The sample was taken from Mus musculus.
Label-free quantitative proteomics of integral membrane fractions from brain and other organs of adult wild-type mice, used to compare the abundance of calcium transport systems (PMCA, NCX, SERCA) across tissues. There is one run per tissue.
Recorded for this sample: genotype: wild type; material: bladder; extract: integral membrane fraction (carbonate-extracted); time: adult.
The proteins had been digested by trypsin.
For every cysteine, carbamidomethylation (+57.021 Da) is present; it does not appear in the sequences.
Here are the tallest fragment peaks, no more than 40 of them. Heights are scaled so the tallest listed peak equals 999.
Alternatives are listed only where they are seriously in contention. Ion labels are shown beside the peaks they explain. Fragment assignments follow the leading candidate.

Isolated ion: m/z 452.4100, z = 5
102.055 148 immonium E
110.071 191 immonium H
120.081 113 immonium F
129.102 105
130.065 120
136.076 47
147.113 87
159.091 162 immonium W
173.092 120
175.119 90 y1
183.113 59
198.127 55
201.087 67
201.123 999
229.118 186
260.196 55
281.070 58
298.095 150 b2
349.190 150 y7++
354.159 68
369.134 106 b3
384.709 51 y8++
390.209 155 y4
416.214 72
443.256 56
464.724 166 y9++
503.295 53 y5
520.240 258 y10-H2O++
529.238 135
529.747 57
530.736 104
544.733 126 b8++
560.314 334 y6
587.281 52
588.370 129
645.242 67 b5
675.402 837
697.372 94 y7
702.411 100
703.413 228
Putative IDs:
1) CHAFEKEWIECAHGIGGTR, 0.99
Precursor error: -0.9 ppm
Protein match: NADH dehydrogenase [ubiquinone] iron-sulfur protein 5 (Ndufs5, Q99LY9)
Protein positions: 33-51
Species: Mus musculus
Order not shown by the fragments: C1-H2, F4-E5, K6-W8, I9-E10, G16-T18